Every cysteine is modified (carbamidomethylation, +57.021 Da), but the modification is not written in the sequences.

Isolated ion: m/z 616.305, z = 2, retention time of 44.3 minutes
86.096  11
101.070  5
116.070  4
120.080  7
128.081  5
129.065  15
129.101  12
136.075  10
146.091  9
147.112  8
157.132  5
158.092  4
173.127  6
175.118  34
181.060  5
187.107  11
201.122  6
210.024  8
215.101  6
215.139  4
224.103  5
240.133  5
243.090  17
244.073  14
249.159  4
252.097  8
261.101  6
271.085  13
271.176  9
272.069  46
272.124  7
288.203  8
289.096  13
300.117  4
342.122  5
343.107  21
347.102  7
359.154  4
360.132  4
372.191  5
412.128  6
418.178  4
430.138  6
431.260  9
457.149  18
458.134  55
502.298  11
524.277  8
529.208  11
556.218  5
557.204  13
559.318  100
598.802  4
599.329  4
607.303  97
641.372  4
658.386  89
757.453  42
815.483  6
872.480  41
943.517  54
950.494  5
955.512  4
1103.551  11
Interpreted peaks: 175.118 y1; 288.203 y2; 431.260 y3; 502.298 y4; 559.318 y5; 658.386 y6; 757.453 y7; 872.480 y8; 943.517 y9; 1103.551 y10; 289.096 b2; 360.132 b3; 158.092 y1-NH3; 271.176 y2-NH3; 271.085 b2-H2O; 272.069 b2-NH3; 342.122 b3-H2O; 343.107 b3-NH3; 457.149 b4-H2O; 458.134 b4-NH3; 556.218 b5-H2O; 557.204 b5-NH3; 101.070 a1; 261.101 a2; 607.303 precursor-H2O^2; 129.065 internal GA; 187.107 internal DV-CO; 215.101 internal DV; 272.124 internal GAE(+14.02); 347.102 internal CAD; 86.096 immonium L/I
Call: QCADVVGAE(+14.02)LR
P(correct): 0.90
Modifications: methylation on E9 | Matched intensity: 78% | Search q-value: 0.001 | Observed mass: 1230.595 Da | Order not fixed by the main ion series: none

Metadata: The sample analysed here came from Methanococcus maripaludis. The peptides come from proteins digested with trypsin. The peptides were measured on Orbitrap Fusion Lumos.